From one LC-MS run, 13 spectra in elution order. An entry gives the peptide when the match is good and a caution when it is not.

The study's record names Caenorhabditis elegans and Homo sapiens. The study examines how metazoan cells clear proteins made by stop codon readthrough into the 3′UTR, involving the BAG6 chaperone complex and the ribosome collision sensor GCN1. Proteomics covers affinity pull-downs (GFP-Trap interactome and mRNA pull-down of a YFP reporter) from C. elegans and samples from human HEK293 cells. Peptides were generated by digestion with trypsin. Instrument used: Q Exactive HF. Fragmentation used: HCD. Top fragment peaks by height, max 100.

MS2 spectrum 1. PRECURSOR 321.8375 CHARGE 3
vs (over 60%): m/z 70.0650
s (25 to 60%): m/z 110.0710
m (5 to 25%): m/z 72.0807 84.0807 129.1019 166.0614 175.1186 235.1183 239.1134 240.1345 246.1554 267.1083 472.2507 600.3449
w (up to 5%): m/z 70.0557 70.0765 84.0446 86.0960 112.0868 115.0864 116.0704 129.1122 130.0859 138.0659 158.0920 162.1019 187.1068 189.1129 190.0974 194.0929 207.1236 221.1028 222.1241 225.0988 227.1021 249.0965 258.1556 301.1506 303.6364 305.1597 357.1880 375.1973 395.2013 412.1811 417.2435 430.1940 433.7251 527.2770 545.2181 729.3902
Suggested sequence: PHEKPEAR
Match probability: 99%
Peak assignments: 175.12 = y1, 246.16 = y2, 375.20 = y3, 472.25 = y4, 600.34 = y5, 729.39 = y6, 433.73 = y7(2+), 235.12 = b2, 395.20 = b7(2+), 158.09 = y1-NH3, 357.19 = y3-H2O, 207.12 = a2, 227.10 = int. PE, 239.11 = int. HE-CO, 249.10 = int. HE-H2O, 267.11 = int. HE, 70.07 = P immonium, 84.04 = E-H2O immonium, 84.08 = K-NH3 immonium, 110.07 = H immonium, 112.09 = R-NH3 immonium, 129.11 = R immonium

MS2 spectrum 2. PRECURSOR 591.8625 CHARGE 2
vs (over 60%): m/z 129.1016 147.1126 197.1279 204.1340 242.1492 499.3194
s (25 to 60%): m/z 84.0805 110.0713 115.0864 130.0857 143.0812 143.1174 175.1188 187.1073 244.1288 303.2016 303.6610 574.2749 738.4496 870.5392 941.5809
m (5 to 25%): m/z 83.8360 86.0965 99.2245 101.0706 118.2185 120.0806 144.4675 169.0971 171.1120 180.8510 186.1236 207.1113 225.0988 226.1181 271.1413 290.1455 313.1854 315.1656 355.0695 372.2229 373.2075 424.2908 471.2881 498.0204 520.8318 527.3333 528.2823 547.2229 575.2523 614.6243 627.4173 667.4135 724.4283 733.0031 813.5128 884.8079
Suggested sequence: AAVAGK(cm)KPVVGK
Match probability: 70%
Peak assignments: 147.11 = y1, 204.13 = y2, 303.20 = y3, 499.32 = y5, 627.42 = y6, 813.51 = y7, 870.54 = y8, 941.58 = y9, 471.29 = y9(2+), 143.08 = b2, 242.15 = b3, 313.19 = b4, 129.10 = y1-H2O, 130.09 = y1-NH3, 186.12 = y2-H2O, 187.11 = y2-NH3, 115.09 = a2, 143.12 = int. AV-CO, 171.11 = int. AV, 197.13 = int. PV, 244.13 = int. GK(cm), 315.17 = int. AGK(cm), 372.22 = int. GK(cm)K, 424.29 = int. KPVV, 84.08 = K-NH3 immonium

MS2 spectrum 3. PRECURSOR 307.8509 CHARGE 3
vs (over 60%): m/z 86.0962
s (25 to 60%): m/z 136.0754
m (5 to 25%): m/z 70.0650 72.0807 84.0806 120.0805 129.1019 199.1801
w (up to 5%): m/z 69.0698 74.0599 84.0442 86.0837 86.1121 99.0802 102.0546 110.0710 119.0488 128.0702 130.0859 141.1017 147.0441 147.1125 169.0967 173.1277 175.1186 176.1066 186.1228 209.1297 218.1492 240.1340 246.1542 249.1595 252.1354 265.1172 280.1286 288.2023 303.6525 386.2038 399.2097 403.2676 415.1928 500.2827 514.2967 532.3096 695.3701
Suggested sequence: LIYEK(cam)AK
Match probability: 75%
Peak assignments: 147.11 = y1, 74.06 = y1(2+), 218.15 = y2, 403.27 = y3, 532.31 = y4, 695.37 = y5, 129.10 = y1-H2O, 130.09 = y1-NH3, 514.30 = y4-H2O, 199.18 = a2, 386.20 = int. EK(cam)A, 84.04 = E-H2O immonium, 84.08 = K-NH3 immonium, 86.10 = L/I immonium, 102.05 = E immonium, 136.08 = Y immonium

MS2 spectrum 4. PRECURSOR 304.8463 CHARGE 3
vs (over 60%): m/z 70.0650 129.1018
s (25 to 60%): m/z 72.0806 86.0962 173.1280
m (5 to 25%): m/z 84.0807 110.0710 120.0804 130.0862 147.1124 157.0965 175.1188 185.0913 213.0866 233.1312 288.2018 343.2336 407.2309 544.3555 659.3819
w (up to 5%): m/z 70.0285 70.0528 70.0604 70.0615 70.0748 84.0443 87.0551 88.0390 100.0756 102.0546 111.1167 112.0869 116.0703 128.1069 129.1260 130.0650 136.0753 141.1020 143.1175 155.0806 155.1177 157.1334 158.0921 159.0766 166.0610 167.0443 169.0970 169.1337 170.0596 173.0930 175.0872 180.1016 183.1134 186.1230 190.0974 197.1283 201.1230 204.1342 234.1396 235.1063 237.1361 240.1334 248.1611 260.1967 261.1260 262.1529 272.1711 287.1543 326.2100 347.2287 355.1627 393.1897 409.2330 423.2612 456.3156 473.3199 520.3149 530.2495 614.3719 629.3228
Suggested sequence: GVPDAK(cam)IR
Match probability: 75%
Peak assignments: 175.12 = y1, 288.20 = y2, 473.32 = y3, 544.36 = y4, 659.38 = y5, 157.10 = b2, 158.09 = y1-NH3, 129.10 = a2, 169.13 = int. VP-CO, 185.09 = int. PD-CO, 197.13 = int. VP, 213.09 = int. PD, 70.07 = P immonium, 72.08 = V immonium, 86.10 = L/I immonium, 88.04 = D immonium, 112.09 = R-NH3 immonium

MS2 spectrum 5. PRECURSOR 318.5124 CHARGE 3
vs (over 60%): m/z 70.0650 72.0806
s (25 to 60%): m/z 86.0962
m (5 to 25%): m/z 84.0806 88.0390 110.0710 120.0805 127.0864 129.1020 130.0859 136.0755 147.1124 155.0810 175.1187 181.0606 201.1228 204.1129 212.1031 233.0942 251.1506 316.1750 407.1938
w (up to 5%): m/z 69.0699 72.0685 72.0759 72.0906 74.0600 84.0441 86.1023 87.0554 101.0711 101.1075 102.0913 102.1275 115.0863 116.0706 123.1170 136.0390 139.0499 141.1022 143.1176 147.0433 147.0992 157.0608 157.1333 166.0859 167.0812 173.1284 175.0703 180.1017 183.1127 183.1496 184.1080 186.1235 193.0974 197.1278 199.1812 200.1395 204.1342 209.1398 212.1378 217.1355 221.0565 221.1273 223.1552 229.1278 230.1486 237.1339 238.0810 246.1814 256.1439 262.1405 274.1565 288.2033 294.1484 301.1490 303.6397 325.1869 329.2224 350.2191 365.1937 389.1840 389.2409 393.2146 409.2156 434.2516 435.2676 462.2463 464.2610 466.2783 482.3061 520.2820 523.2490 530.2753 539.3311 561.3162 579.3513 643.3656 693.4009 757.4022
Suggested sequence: VPNLHVM(ox)K
Match probability: 70%
Peak assignments: 147.11 = y1, 74.06 = y1(2+), 294.15 = y2, 393.21 = y3, 530.28 = y4, 643.37 = y5, 757.40 = y6, 197.13 = b2, 561.32 = b5, 129.10 = y1-H2O, 130.09 = y1-NH3, 230.15 = y2-CH4SO, 466.28 = y4-CH4SO, 693.40 = y6-CH4SO, 184.11 = int. PN-CO, 209.14 = int. HV-CO, 212.10 = int. PN, 223.16 = int. LH-CO, 237.13 = int. HV, 251.15 = int. LH, 325.19 = int. PNL, 350.22 = int. LHV, 365.19 = int. NLH, 462.25 = int. PNLH, 464.26 = int. NLHV, 70.07 = P immonium, 72.08 = V immonium, 84.08 = K-NH3 immonium, 86.10 = L/I immonium, 87.06 = N immonium, 101.11 = K immonium, 110.07 = H immonium

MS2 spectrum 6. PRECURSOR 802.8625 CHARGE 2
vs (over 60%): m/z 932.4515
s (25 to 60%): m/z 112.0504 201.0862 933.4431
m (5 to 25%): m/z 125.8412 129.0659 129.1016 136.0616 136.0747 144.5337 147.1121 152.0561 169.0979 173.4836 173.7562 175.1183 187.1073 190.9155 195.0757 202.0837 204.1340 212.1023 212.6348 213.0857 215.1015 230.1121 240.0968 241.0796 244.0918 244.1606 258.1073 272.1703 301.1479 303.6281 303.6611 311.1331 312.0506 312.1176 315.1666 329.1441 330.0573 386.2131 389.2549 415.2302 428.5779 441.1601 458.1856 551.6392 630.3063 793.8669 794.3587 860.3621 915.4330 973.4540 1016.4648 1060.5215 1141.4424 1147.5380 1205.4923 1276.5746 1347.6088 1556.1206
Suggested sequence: none found

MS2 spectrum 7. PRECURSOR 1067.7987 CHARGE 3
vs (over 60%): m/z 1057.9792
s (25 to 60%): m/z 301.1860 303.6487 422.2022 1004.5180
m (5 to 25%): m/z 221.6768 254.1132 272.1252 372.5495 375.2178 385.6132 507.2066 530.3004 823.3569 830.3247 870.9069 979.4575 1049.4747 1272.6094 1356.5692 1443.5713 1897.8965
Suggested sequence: SPSPSSPAAVNHHSSSDISPVSNESTSSS(ph)PGK
Match probability: 35%
Also possible: SPSPSSPAAVNHHSSSDISPVSNESTS(ph)SSPGK, probability 5%; SPSPSSPAAVNHHSSSDISPVSNESTSS(ph)SPGK, probability 5%; SPSPSSPAAVNHHSSSDISPVSNES(ph)TSSSPGK, probability 5%
Positional isomers that this scan does not fully resolve.
Peak assignments, assuming the first: 301.19 = y3, 830.32 = y8, 1356.57 = y13, 1443.57 = y14, 272.13 = b3, 823.36 = b17(2+), 254.11 = b3-H2O, 870.91 = b18-H2O(2+)

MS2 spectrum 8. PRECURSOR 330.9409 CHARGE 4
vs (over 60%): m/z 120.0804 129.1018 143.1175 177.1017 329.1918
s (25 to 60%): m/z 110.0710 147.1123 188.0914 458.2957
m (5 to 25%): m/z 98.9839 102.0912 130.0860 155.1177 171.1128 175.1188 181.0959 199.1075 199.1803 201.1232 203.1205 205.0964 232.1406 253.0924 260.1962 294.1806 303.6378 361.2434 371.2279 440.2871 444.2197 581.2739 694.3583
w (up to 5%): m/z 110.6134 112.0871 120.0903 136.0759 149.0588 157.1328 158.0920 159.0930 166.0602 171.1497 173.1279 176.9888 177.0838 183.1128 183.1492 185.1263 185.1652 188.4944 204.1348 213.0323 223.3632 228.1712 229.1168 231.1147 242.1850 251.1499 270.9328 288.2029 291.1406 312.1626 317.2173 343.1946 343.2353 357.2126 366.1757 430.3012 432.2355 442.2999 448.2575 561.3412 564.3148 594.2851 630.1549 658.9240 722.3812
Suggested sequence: GIVKDIIHDPGR selected as M+1
Match probability: 90%
Also possible: GLVKDIIHDPGR selected as M+1, probability 10%
I/L variants: identical fragment masses.
Peak assignments, assuming the first: 175.12 = y1, 232.14 = y2, 329.19 = y3, 444.22 = y4, 581.27 = y5, 291.14 = y5(2+), 694.36 = y6, 171.11 = b2, 158.09 = y1-NH3, 312.16 = y3-NH3, 564.31 = b11-H2O(2+), 143.12 = a2, 242.19 = a3, 343.19 = int. VKD, 357.21 = int. KDI, 366.18 = int. IHD, 110.07 = H immonium, 112.09 = R-NH3 immonium

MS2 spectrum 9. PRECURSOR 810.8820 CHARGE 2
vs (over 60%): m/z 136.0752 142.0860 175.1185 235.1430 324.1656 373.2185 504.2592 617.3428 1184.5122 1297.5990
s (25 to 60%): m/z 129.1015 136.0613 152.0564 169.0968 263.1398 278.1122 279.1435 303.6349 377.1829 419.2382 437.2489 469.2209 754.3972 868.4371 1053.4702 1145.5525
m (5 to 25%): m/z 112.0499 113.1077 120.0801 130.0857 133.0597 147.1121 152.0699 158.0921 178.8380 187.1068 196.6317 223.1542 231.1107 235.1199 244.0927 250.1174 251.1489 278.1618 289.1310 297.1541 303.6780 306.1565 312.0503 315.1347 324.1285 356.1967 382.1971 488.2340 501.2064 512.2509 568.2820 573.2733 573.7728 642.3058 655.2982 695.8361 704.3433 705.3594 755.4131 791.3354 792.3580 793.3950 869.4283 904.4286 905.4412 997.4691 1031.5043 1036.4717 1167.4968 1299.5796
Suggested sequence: K(cm)HIMGQNVADYMR
Match probability: 75%
Peak assignments: 175.12 = y1, 306.16 = y2, 469.22 = y3, 1053.47 = y9, 1184.51 = y10, 1297.60 = y11, 324.17 = b2, 437.25 = b3, 568.28 = b4, 377.18 = b6(2+), 158.09 = y1-NH3, 289.13 = y2-NH3, 1167.50 = y10-NH3, 419.24 = b3-H2O, 136.08 = Y immonium

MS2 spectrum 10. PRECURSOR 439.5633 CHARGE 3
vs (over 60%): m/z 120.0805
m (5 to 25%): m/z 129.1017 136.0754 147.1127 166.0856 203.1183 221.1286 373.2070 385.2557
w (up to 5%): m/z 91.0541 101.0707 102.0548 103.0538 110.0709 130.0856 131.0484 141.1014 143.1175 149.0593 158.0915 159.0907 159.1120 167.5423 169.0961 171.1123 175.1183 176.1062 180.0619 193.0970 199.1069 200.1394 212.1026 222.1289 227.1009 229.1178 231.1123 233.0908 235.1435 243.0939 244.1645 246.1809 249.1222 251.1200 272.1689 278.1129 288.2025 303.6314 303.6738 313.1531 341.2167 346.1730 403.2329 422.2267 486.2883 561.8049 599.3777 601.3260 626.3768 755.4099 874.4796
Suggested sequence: TPNETTSVLEPK selected as M+1
Match probability: 90%
Peak assignments: 147.11 = y1, 244.16 = y2, 373.21 = y3, 486.29 = y4, 874.48 = y8, 199.11 = b2, 313.15 = b3, 129.10 = y1-H2O, 130.09 = y1-NH3, 171.11 = a2, 102.05 = E immonium

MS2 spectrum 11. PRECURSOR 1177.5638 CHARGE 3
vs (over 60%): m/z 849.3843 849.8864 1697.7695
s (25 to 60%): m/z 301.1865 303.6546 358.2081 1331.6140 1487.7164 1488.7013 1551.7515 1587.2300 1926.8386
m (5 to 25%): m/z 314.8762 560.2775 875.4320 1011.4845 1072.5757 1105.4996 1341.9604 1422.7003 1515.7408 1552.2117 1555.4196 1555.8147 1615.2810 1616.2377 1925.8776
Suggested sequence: AEAAAAAMATPARPGEAEDAAERPLQDEPAAAAGPGK selected as M+1
Match probability: 25%
Also possible: AEAAAAAMATPARPGEAEDAAERPLQ(deam)DEPAAAAGPGK, probability 10%
Peak assignments, assuming the first: 301.19 = y3, 358.21 = y4, 1487.72 = y30(2+), 1331.61 = b27(2+), 1515.74 = b31(2+), 1615.28 = b34(2+)

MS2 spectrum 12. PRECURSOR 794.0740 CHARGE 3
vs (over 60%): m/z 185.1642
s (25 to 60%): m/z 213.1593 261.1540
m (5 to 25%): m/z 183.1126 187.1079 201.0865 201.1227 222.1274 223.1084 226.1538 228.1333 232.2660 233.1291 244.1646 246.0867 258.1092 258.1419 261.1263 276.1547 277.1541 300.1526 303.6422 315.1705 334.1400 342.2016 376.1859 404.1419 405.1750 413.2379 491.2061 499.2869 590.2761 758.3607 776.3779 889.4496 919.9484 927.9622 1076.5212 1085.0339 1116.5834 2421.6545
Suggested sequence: LVEALC(cam)AEHQINLIK(cm)VDDNK
Match probability: 75%
Peak assignments: 261.15 = y2, 376.19 = y3, 491.21 = y4, 590.28 = y5, 776.38 = y6, 889.45 = y7, 1116.58 = y9, 927.96 = y15(2+), 213.16 = b2, 342.20 = b3, 413.24 = b4, 758.36 = y6-H2O, 185.16 = a2, 201.09 = int. EA, 228.13 = int. IN, 300.15 = int. VEA

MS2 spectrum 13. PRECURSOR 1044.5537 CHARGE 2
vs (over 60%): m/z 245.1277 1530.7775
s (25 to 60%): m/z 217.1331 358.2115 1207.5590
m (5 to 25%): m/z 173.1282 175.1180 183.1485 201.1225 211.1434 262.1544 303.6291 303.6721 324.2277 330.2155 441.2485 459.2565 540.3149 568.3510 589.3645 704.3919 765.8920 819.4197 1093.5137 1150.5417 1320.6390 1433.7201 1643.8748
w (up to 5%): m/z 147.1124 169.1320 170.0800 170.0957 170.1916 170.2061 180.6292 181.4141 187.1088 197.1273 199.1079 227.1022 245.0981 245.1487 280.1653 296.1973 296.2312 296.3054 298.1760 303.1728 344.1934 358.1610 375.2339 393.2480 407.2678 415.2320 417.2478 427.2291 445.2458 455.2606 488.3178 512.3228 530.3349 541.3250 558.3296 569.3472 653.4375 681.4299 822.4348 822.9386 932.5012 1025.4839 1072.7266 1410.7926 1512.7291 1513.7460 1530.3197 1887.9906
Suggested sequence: unassigned